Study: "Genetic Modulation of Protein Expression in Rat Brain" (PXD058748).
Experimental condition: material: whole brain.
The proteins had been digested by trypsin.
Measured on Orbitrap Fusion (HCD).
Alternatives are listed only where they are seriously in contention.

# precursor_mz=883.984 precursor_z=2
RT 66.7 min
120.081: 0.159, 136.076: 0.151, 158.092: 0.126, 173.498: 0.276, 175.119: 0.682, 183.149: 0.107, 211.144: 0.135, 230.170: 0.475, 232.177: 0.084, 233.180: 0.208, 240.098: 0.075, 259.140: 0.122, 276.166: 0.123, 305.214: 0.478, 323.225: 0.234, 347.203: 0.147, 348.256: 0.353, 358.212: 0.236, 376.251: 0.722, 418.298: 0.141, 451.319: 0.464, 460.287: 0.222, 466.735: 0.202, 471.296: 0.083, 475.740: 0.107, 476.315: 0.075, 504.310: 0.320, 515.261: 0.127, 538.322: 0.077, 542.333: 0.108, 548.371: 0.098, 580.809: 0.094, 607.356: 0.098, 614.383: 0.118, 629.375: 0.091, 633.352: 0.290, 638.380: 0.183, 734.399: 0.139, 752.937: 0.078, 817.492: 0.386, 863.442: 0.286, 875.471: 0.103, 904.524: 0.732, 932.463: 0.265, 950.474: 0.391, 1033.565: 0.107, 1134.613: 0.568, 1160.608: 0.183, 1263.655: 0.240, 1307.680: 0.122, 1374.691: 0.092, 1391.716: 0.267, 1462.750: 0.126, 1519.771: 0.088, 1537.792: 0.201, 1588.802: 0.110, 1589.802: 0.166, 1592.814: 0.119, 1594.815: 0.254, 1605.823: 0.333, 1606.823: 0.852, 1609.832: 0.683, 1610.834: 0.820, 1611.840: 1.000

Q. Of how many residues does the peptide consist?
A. It has 13 residues.

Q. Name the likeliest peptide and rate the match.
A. (+304.21)-AQETESPLFLATR - near certain

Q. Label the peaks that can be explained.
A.
- y8, 904.52
- b1, 376.25
- y1, 175.12
- y10, 1134.61
- tag ion, 305.21
- b6, 950.47
- y7, 817.49
- a1, 348.26
- b2, 504.31
- b3, 633.35
- b5, 863.44
- y12, 1391.72
- b6-H2O, 932.46
- y11, 1263.66
- int PLF, 358.21
- y4, 460.29
- b8, 1160.61
- F immonium, 120.08
- y3, 347.20
- b4, 734.40
- int PL, 211.14
- y1-NH3, 158.09
- y2, 276.17
- b9, 1307.68
- y2-NH3, 259.14
- int PLFLA, 542.33
- y9, 1033.57
- int PL-CO, 183.15
- precursor-NH3^2+, 875.47
- y5, 607.36
- y12-NH3, 1374.69
- int PLFL, 471.30
- a2, 476.32

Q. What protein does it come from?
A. Exportin-4 (Xpo4, A0ABK0LER7), residues 1164 to 1176.